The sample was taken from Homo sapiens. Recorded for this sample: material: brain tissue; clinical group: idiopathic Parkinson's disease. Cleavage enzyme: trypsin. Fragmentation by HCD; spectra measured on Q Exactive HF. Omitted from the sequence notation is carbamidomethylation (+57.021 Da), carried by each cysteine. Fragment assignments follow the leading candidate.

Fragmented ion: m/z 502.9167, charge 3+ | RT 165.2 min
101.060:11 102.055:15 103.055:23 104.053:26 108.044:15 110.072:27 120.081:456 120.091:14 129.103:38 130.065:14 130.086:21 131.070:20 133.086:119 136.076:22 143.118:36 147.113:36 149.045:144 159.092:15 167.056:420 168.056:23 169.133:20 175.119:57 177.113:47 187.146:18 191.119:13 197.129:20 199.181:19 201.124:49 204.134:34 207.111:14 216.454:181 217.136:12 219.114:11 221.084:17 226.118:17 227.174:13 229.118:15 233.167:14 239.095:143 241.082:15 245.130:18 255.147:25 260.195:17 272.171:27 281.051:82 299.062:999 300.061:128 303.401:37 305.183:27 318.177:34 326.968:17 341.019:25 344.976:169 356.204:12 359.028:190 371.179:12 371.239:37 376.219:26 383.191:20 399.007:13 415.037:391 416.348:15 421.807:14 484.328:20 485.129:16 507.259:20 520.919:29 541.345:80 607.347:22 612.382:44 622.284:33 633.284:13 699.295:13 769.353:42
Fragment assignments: 147.113 y1 | 204.134 y2 | 305.183 y3 | 376.219 y4 | 507.259 y5 | 622.284 y6 | 769.353 y7 | 129.103 y1-18 | 130.086 y1-17 | 245.130 y5-18(2+) | 226.118 b3-18 | 104.053 Imm-M | 120.081 Imm-F
Candidate: GSVFSFLFDMATGK
ID confidence: secure
PTMs: none | Molecular formula: C70H103N15O20S | Explained intensity: 16% | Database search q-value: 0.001 | Protein: WD repeat-containing protein 13 (WDR13, Q9H1Z4) | Location: 326-339 | Organism: Homo sapiens | Neutral mass: 1505.728 Da | Order not shown by the fragments: G1-L7